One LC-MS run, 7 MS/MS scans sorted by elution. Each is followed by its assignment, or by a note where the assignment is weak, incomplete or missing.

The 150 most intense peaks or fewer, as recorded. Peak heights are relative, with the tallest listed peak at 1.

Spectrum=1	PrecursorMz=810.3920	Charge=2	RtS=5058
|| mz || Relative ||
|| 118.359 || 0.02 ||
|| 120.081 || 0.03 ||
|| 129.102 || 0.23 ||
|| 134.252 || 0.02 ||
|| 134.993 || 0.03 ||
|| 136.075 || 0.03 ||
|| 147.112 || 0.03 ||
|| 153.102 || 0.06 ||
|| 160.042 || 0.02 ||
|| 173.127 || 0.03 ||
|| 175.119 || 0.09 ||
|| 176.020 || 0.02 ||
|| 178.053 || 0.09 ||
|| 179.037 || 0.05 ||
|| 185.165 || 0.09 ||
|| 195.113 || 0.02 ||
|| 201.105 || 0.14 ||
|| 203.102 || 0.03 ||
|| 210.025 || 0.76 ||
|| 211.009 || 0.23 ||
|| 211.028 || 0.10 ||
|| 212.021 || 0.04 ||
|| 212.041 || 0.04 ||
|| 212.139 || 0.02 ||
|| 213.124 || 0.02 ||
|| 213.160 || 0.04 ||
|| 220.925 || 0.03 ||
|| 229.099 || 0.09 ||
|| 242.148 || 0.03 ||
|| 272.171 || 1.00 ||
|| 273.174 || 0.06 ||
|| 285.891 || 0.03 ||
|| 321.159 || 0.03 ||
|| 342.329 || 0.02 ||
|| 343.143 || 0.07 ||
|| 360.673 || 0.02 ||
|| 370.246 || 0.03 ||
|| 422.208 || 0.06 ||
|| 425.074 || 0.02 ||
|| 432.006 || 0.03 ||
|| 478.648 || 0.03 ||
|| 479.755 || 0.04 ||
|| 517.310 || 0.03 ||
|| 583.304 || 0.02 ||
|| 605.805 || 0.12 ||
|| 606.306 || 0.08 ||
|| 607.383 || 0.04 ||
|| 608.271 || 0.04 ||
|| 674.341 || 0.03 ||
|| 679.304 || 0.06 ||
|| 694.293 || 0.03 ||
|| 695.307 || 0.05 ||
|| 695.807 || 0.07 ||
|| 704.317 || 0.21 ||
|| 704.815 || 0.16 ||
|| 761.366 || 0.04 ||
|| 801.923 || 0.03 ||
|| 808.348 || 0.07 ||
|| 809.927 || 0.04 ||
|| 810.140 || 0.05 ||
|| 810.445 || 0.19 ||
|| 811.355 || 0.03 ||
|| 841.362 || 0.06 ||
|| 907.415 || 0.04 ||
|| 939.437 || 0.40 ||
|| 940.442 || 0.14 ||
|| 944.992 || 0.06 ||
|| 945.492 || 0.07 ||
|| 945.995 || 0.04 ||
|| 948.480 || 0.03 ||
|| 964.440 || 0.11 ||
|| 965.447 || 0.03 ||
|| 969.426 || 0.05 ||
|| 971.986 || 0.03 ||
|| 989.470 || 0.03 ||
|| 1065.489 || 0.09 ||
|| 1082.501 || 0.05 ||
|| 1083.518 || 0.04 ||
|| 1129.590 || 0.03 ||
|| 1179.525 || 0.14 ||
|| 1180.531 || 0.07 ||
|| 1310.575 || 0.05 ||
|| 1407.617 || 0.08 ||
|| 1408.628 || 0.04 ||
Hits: {"VLPMNTGVEAGETACK": 0.99}
Monoisotopic mass: 1618.7695 Da
Explained intensity: 27%
Bonds covered: 12 of 15
Annotated peaks: 129.102 is y1-H2O | 704.317 is y14^2 | 704.815 is y14^2 iso1 | 1179.525 is y12 | 964.440 is y10 | 185.165 is a2 | 1065.489 is y11 | 1407.617 is y14 | 695.807 is y14-NH3^2 | 808.348 is y8 | 343.143 is int PMN | 1180.531 is y12 iso1 | 422.208 is y4 | 679.304 is y7 | 1310.575 is y13 | 695.307 is y14-H2O^2 | 213.160 is b2 | 1408.628 is y14 iso1 | 608.271 is y6 | 907.415 is y9 | 147.112 is y1 | 321.159 is y3 | 965.447 is y10 iso1

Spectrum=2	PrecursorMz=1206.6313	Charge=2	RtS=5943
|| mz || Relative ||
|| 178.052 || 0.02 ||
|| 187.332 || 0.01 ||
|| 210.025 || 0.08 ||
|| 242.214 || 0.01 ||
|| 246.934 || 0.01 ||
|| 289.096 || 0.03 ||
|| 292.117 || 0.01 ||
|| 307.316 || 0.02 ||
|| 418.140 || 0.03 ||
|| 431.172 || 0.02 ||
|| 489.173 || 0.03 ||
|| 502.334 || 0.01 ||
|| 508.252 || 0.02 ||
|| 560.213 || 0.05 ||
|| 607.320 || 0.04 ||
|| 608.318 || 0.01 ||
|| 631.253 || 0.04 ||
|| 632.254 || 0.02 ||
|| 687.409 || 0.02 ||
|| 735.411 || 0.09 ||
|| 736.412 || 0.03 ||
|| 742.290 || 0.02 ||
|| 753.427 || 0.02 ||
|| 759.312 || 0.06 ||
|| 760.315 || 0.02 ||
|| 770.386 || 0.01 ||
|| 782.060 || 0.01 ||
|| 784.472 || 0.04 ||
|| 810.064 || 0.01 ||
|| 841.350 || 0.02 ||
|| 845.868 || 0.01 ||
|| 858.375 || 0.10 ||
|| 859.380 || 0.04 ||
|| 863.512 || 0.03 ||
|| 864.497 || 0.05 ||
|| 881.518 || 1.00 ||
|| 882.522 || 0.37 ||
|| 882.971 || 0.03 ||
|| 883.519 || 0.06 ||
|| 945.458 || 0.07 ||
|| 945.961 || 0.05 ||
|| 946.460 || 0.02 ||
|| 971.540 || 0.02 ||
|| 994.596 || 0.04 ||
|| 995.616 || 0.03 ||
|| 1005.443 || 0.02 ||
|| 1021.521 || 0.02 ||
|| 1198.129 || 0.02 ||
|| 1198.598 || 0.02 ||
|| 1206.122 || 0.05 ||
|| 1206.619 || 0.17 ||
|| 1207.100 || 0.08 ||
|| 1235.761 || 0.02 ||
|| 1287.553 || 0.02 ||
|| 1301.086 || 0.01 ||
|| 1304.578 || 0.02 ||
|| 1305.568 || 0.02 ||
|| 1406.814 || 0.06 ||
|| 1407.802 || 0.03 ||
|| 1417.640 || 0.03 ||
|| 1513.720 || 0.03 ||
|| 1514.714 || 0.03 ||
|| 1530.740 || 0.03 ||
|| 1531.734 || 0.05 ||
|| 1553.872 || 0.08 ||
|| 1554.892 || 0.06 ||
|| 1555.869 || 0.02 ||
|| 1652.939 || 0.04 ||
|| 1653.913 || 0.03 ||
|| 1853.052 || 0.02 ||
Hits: {"AAC(+57.02)QEAQVFGNQLIPPNAQVKK as its M+1 isotope": 0.99}
Monoisotopic mass: 2410.2427 Da
Explained intensity: 74%
Bonds covered: 13 of 21
Annotated peaks: 881.518 is y8 | 882.522 is y8 iso1 | 1206.619 is precursor^2 iso1 | 858.375 is b8 | 1553.872 is y14 | 1406.814 is y13 | 759.312 is b7 | 883.519 is y8 iso2 | 864.497 is y8-NH3 | 1206.122 is precursor^2 | 1531.734 is b14 iso1 | 560.213 is b5 | 994.596 is y9 | 607.320 is int PPNAQV | 784.472 is y7 | 859.380 is b8 iso1 | 1652.939 is y15 | 631.253 is b6 | 1530.740 is b14 | 1417.640 is b13 | 289.096 is int C(+57.02)Q | 418.140 is int C(+57.02)QE | 489.173 is int AC(+57.02)QE | 1513.720 is b14-NH3 | 1514.714 is b14-NH3 iso1 | 1005.443 is b9 | 841.350 is b8-NH3 | 1304.578 is b12 | 508.252 is int PPNAQ | 1287.553 is b12-NH3 | 760.315 is b7 iso1 | 1235.761 is y11 | 687.409 is y6 | 632.254 is b6 iso1 | 431.172 is b4 | 742.290 is b7-NH3 | 502.334 is y4

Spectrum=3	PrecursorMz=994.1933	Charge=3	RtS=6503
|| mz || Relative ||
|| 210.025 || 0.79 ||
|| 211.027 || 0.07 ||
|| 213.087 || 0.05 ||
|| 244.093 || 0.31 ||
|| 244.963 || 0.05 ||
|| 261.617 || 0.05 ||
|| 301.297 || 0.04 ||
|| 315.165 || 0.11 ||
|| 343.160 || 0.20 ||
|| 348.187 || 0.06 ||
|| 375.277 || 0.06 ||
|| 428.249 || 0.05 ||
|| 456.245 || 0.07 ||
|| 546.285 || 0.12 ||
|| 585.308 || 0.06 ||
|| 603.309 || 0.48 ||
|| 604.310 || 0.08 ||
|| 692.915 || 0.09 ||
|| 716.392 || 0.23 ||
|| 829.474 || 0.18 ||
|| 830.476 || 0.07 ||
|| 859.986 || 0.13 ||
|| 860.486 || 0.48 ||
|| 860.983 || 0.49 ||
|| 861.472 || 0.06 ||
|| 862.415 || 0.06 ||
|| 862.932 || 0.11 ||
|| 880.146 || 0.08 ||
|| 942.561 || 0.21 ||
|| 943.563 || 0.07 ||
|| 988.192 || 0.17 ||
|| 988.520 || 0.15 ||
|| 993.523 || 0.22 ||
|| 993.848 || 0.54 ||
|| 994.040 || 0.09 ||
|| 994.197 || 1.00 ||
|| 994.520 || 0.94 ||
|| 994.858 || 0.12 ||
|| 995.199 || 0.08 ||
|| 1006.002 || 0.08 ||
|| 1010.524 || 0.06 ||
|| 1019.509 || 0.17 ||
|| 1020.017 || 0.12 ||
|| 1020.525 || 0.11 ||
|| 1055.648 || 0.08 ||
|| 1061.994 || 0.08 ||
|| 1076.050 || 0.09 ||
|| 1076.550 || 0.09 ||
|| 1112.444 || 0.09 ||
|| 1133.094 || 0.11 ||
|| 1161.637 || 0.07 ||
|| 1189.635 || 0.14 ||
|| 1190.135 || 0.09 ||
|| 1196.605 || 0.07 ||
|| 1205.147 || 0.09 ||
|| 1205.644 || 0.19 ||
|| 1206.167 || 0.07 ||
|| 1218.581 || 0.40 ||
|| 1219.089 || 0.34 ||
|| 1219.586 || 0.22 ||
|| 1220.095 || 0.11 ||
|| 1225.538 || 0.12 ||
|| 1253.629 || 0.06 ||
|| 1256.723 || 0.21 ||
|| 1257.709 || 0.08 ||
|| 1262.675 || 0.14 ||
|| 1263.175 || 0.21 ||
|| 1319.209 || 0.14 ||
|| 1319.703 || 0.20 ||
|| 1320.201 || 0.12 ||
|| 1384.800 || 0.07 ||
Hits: {"GGEVLDSSHDDIKLEKSNILLLGPTGSGK as its M+1 isotope": 0.99}
Monoisotopic mass: 2978.5560 Da
Explained intensity: 41%
Bonds covered: 16 of 28
Annotated peaks: 603.309 is y7 | 244.093 is b3 | 716.392 is y8 | 942.561 is y10 | 1256.723 is y13 | 1263.175 is y24^2 iso1 | 1319.703 is y25^2 iso1 | 343.160 is b4 | 1205.644 is y23^2 iso1 | 829.474 is y9 | 1019.509 is b19^2 | 988.192 is precursor-NH3^3 | 988.520 is precursor-NH3^3 iso1 | 1319.209 is y25^2 | 1262.675 is y24^2 | 1320.201 is y25^2 iso2 | 1020.017 is b19^2 iso1 | 1225.538 is b12 | 546.285 is y6 | 315.165 is a4 | 1020.525 is b19^2 iso2 | 1076.550 is b20^2 iso1 | 1076.050 is b20^2 | 1112.444 is b11 | 1205.147 is y23^2 | 692.915 is y14^2 | 1055.648 is y11 | 604.310 is y7 iso1 | 1161.637 is y22^2 | 830.476 is y9 iso1 | 1384.800 is y14 | 943.563 is y10 iso1 | 456.245 is b5 | 862.415 is b16^2 | 348.187 is y4 | 585.308 is y7-H2O | 428.249 is a5

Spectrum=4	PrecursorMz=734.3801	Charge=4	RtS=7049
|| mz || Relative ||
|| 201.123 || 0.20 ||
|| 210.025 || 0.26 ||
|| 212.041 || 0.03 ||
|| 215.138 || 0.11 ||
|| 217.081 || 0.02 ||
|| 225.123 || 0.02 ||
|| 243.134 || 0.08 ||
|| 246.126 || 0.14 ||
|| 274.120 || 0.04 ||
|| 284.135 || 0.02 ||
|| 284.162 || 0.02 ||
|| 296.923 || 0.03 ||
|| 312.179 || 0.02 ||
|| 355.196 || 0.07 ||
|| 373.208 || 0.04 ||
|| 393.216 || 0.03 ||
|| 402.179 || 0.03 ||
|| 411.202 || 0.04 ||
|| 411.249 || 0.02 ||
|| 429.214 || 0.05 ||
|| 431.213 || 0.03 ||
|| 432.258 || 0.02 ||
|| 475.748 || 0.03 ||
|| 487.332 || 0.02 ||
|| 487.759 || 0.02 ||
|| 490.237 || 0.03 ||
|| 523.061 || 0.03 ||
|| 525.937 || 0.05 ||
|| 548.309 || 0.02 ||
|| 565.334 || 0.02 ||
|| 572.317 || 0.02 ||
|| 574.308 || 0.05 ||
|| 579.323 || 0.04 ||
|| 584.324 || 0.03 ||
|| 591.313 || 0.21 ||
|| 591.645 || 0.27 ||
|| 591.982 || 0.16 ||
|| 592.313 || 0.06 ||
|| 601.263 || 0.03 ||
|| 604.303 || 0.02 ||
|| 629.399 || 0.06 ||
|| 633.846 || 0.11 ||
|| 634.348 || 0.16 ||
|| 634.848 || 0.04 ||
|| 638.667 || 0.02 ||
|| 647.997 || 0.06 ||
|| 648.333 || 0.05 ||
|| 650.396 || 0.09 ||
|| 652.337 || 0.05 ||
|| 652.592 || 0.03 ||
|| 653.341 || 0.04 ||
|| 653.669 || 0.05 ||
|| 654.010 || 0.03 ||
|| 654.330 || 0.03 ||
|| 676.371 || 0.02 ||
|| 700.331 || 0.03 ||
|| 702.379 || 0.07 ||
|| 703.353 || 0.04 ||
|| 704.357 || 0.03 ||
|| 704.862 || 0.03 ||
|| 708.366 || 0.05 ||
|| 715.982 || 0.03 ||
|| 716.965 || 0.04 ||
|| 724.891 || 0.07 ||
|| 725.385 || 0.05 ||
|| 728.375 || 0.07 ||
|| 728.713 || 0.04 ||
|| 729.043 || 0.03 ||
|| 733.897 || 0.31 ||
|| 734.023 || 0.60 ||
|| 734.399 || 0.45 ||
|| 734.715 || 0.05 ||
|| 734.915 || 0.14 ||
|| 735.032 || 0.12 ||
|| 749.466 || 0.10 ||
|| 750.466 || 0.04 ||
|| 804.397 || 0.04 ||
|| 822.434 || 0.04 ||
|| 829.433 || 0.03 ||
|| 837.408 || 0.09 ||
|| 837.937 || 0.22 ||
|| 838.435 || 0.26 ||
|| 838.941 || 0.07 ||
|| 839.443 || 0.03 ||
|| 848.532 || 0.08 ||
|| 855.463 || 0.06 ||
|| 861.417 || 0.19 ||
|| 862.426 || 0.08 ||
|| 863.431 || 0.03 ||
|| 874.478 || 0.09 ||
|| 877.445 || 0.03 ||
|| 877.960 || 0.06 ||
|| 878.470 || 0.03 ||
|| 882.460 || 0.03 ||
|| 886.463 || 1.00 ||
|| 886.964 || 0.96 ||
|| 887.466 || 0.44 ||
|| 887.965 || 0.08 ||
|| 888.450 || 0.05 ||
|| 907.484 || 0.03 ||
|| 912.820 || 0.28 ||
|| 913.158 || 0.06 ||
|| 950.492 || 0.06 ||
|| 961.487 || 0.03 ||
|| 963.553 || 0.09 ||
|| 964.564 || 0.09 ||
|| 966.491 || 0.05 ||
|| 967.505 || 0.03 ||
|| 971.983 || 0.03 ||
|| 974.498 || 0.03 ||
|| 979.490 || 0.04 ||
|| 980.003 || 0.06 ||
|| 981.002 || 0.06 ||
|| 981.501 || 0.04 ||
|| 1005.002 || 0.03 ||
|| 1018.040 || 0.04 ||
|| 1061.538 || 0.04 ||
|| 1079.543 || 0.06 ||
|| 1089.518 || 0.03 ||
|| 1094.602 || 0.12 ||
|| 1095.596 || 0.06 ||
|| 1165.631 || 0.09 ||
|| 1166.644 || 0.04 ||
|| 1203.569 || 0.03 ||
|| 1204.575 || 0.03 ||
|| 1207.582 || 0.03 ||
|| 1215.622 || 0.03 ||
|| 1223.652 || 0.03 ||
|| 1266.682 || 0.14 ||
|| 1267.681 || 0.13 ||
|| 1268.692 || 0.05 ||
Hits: {"C(+57.02)LQSC(+57.02)VKPLKYAIAVNDLGTEYVHR": 0.90}
Monoisotopic mass: 2933.4892 Da
Explained intensity: 9%
Bonds covered: 12 of 24
Annotated peaks: 861.417 is y7 | 246.126 is a2 | 862.426 is y7 iso1 | 574.308 is y4 | 703.353 is y5 | 804.397 is y6 | 274.120 is b2 | 971.983 is b17-H2O^2 | 863.431 is y7 iso2 | 431.213 is y7^2 | 1223.652 is y21^2 | 402.179 is b3 | 974.498 is y8 | 654.330 is b17^3 | 704.357 is y5 iso1 | 1203.569 is y10 | 1089.518 is y9 | 1204.575 is y10 iso1 | 487.759 is y8^2 | 411.249 is y3 | 312.179 is y2

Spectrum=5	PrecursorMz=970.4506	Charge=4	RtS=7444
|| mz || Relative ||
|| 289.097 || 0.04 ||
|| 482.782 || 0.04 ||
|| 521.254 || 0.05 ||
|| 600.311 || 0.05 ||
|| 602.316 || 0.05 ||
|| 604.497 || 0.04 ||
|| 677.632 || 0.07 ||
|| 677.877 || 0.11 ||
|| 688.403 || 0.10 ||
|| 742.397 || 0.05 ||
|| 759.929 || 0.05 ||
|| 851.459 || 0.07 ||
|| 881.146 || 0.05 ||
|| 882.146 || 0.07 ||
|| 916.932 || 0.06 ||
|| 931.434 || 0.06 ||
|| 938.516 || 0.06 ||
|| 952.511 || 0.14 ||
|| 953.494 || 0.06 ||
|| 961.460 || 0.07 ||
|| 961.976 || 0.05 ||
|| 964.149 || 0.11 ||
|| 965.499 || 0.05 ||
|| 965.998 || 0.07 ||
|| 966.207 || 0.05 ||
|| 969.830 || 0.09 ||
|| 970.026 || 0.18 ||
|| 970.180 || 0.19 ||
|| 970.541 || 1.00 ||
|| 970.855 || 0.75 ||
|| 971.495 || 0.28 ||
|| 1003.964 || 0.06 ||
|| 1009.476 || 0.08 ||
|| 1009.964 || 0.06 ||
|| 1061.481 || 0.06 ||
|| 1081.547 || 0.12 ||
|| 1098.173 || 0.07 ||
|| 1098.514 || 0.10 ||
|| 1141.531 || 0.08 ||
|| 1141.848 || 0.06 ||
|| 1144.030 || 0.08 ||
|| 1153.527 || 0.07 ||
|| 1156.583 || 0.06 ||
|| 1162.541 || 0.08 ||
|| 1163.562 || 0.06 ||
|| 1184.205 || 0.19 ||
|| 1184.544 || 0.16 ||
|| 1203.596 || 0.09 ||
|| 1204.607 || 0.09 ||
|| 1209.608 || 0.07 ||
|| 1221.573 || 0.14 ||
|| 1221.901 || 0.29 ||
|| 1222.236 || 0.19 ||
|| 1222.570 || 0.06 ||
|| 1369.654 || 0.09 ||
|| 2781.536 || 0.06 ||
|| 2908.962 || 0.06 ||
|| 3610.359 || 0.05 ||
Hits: {"SQ(+0.98)LEESISQLRHYC(+57.02)EPYTTWC(+57.02)QETYSQTKPK": 0.50, "SQLEESISQ(+0.98)LRHYC(+57.02)EPYTTWC(+57.02)QETYSQTKPK": 0.30, "SQLEESISQLRHYC(+57.02)EPYTTWC(+57.02)QETYSQTKPK as its M+1 isotope": 0.05}
Annotated peaks, assuming the first: 1221.901 is y29^3 iso1 | 1222.236 is y29^3 iso2 | 952.511 is y8 | 1221.573 is y29^3 | 1081.547 is y9 | 688.403 is y6 | 1369.654 is y11 | 1162.541 is b19^2 | 1009.476 is y16^2 | 851.459 is y7 | 1209.608 is y10 | 1153.527 is b19-H2O^2 | 1222.570 is y29^3 iso3 | 1061.481 is b17^2 | 931.434 is b15^2 | 966.207 is precursor-NH3^4

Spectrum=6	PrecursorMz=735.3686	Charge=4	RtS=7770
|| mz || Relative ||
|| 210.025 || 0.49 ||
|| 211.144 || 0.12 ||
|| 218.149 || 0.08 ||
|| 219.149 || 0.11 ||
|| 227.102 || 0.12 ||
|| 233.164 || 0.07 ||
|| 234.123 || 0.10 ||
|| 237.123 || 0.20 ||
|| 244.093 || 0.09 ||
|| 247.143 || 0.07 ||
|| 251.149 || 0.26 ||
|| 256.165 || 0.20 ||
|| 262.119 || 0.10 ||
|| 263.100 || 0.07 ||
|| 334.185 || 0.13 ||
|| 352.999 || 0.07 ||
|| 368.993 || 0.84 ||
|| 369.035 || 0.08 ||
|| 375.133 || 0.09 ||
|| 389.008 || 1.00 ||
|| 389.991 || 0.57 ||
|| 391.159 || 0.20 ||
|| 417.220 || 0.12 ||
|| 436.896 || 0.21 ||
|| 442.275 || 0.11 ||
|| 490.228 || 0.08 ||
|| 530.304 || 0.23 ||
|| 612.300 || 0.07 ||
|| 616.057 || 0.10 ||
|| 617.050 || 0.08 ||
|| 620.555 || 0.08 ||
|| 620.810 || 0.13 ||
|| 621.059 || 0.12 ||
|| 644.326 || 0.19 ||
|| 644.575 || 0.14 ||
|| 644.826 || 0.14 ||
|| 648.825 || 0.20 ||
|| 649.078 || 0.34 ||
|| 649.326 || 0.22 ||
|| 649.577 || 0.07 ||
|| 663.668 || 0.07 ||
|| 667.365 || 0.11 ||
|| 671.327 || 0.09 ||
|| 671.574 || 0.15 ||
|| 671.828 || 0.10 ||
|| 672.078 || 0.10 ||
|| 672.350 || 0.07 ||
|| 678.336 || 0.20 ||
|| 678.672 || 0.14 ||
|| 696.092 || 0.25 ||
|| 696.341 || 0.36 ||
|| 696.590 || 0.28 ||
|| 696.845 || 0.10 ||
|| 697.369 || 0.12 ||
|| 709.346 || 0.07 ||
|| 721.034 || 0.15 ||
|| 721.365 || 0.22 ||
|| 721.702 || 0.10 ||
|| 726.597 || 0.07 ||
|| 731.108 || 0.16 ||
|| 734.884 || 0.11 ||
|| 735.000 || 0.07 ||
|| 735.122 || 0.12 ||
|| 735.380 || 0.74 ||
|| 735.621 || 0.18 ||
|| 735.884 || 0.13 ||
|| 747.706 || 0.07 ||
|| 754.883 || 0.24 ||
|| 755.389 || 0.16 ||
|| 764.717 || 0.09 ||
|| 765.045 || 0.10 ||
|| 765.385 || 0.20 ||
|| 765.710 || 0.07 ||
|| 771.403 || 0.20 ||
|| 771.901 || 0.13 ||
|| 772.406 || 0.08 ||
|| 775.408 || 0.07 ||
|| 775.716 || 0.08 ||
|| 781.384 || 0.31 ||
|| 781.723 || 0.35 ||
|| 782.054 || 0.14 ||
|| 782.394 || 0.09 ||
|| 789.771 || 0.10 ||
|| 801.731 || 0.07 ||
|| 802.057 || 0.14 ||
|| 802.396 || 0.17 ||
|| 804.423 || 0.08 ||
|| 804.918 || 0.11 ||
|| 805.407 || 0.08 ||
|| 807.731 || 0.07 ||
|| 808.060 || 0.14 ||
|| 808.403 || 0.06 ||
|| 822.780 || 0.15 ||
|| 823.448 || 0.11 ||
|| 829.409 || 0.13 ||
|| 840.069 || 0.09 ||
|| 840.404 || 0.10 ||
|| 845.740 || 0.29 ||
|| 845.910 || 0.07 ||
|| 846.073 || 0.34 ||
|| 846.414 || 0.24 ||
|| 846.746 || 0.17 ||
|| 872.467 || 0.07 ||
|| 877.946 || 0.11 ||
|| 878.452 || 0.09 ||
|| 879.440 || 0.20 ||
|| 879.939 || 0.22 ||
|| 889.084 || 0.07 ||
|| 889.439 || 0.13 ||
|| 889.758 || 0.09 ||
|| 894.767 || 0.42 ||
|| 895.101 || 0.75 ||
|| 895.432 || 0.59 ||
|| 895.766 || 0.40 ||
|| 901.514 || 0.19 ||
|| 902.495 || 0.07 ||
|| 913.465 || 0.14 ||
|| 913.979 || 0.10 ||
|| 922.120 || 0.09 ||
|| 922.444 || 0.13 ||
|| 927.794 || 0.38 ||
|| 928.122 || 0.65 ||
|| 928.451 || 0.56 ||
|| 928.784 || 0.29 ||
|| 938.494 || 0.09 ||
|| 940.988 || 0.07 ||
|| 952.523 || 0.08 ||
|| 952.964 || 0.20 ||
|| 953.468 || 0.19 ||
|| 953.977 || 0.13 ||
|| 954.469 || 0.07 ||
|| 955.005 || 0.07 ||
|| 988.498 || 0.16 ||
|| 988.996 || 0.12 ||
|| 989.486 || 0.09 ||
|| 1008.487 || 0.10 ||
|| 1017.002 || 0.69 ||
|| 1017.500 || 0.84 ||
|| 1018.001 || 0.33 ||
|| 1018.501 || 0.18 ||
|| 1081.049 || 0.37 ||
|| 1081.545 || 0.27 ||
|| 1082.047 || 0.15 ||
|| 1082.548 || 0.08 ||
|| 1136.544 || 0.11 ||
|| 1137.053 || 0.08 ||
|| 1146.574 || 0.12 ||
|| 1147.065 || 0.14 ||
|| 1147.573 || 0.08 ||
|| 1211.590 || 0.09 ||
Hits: {"GVVFNEMKGAFTDNERIFSQHLQNR as its M+1 isotope": 0.98}
Monoisotopic mass: 2936.4352 Da
Explained intensity: 50%
Bonds covered: 14 of 24
Annotated peaks: 1017.500 is y17^2 iso1 | 895.101 is y22^3 iso1 | 1017.002 is y17^2 | 928.122 is y23^3 iso1 | 895.432 is y22^3 iso2 | 928.451 is y23^3 iso2 | 894.767 is y22^3 | 895.766 is y22^3 iso3 | 927.794 is y23^3 | 1081.049 is y18^2 | 696.341 is y23^4 iso1 | 846.073 is y21^3 iso1 | 1018.001 is y17^2 iso2 | 928.784 is y23^3 iso3 | 845.740 is y21^3 | 696.590 is y23^4 iso2 | 1081.545 is y18^2 iso1 | 696.092 is y23^4 | 846.414 is y21^3 iso2 | 530.304 is y4 | 721.365 is y18^3 iso1 | 879.939 is y14^2 iso1 | 771.403 is y12^2 | 879.440 is y14^2 | 952.964 is y15^2 | 391.159 is int FNE | 678.336 is y17^3 | 256.165 is b3 | 765.385 is y19^3 iso2 | 953.468 is y15^2 iso1 | 1018.501 is y17^2 iso3 | 846.746 is y21^3 iso3 | 988.498 is y16^2 | 721.034 is y18^3 | 1082.047 is y18^2 iso2 | 671.574 is y22^4 iso1 | 678.672 is y17^3 iso1 | 808.060 is y20^3 iso1 | 771.901 is y12^2 iso1 | 334.185 is y5^2 | 953.977 is y15^2 iso2 | 417.220 is y3 | 1146.574 is y19^2 | 988.996 is y16^2 iso1 | 667.365 is y5 | 672.078 is y22^4 iso3 | 1008.487 is y17-NH3^2 | 765.045 is y19^3 iso1 | 721.702 is y18^3 iso2 | 696.845 is y23^4 iso3 | 671.828 is y22^4 iso2 | 764.717 is y19^3 | 375.133 is int NEM | 671.327 is y22^4 | 772.406 is y12^2 iso2 | 490.228 is int VFNE | 1082.548 is y18^2 iso3 | 807.731 is y20^3

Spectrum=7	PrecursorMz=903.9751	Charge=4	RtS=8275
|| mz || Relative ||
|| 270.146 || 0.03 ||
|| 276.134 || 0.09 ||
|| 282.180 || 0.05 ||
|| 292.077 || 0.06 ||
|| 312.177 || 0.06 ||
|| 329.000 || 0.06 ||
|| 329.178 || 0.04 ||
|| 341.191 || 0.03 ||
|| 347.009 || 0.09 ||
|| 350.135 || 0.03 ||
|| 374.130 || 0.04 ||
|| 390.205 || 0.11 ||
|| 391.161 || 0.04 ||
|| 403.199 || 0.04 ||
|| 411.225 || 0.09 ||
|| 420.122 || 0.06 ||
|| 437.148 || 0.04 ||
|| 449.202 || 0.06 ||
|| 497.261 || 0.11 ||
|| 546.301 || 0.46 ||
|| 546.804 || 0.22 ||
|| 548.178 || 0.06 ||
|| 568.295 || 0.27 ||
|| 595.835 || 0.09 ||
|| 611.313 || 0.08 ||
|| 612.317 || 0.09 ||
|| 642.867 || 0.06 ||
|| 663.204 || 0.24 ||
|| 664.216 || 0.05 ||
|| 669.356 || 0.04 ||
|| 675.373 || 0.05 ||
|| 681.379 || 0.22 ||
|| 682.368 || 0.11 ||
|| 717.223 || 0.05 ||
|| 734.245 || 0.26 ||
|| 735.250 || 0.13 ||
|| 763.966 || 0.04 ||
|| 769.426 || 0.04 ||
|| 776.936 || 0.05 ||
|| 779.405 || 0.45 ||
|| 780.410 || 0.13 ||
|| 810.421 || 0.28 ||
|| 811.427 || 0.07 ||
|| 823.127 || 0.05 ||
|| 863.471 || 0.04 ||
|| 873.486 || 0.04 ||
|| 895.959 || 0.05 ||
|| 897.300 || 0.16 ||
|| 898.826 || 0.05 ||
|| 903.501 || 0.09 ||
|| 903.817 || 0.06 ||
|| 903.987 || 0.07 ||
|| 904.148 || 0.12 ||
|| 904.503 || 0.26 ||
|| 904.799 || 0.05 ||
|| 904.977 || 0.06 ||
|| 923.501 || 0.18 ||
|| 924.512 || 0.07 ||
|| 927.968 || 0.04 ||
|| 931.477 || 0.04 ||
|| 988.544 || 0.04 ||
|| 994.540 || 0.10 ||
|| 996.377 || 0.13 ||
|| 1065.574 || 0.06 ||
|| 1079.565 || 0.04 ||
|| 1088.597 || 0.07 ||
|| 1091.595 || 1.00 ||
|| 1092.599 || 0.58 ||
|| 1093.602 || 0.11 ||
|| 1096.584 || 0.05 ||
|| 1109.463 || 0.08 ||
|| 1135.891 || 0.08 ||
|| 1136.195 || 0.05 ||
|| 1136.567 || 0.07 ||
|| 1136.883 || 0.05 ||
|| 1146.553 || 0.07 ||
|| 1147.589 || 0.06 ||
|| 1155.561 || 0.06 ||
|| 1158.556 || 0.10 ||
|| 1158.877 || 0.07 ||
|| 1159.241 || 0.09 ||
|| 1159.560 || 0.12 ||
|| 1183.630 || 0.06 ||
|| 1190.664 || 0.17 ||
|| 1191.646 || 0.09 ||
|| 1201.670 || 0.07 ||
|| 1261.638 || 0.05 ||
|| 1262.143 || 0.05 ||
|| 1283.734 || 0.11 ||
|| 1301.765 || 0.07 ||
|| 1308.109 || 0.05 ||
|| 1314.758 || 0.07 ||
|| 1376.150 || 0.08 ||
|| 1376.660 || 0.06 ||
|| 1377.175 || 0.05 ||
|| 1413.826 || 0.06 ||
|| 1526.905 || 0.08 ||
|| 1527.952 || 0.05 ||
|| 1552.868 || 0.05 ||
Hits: {"C(+39.99)EFQDAYVLLSEKKISSIQSIVPALEIANAHR": 0.70, "other": 0.30}
Annotated peaks: 1091.595 is y10 | 1092.599 is y10 iso1 | 546.301 is y10^2 | 810.421 is y7 | 568.295 is y5 | 734.245 is b6 | 663.204 is b5 | 681.379 is y6 | 546.804 is y10^2 iso1 | 923.501 is y8 | 1190.664 is y11 | 897.300 is b7 | 735.250 is b6 iso1 | 996.377 is b8 | 1093.602 is y10 iso2 | 497.261 is y4 | 994.540 is y9 | 276.134 is y5-NH3^2 | 411.225 is int PALE | 595.835 is y11^2 | 1109.463 is b9 | 811.427 is y7 iso1 | 924.512 is y8 iso1 | 1146.553 is b20-H2O^2 | 420.122 is b3 | 548.178 is b4 | 449.202 is int DAYV | 1155.561 is b20^2 | 312.177 is y2 | 1261.638 is b22^2 | 1262.143 is b22^2 iso1 | 282.180 is int PAL | 717.223 is b6-NH3 | 391.161 is int FQD | 350.135 is int DAY | 341.191 is y6^2

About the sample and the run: The study's record names Homo sapiens and Mus musculus. Digestion: trypsin. The mass spectrometer used for acquisition was Q Exactive.